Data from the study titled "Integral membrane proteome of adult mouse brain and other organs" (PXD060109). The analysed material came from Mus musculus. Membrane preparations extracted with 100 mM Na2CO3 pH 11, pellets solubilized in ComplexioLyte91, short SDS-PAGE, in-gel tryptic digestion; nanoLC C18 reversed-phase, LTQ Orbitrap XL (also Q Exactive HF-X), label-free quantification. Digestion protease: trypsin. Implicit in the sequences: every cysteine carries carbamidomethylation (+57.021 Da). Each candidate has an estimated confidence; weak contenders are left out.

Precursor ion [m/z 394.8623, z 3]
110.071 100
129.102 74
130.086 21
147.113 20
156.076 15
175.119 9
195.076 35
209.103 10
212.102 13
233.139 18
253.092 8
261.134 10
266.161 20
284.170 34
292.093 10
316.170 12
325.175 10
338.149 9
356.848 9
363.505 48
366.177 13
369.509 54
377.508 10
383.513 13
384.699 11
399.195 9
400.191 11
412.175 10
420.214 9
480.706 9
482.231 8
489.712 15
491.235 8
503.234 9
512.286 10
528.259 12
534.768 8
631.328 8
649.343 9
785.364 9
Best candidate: NPNAHHLDHK (99%)
Modifications: none; Elemental formula: C50H75N19O15; Share of listed intensity explained: 62%; Backbone bonds with an ion: 7 of 9; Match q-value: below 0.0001; Protein match: Copper-transporting ATPase 2 (Atp7b, Q64446); Location: 637-646; Species: Mus musculus; Measured neutral mass: 1181.565 Da; Order taken from the database: N3-H5
Peak assignments:
m/z 110.071: imm(H)
m/z 129.102: y1-H2O+
m/z 130.086: y1-NH3+
m/z 147.113: y1+
m/z 195.076: b2-NH3+
m/z 209.103: int. AH
m/z 212.102: b2+
m/z 253.092: int. DH
m/z 266.161: y2-H2O+
m/z 284.170: y2+
m/z 316.170: y5-H2O++
m/z 325.175: y5++
m/z 356.848: y9+++
m/z 366.177: int. HLD
m/z 384.699: y6-H2O++
m/z 399.195: y3+
m/z 420.214: y7-H2O++
m/z 503.234: int. HHLD
m/z 512.286: y4+
m/z 534.768: y9++
m/z 631.328: y5-H2O+
m/z 649.343: y5+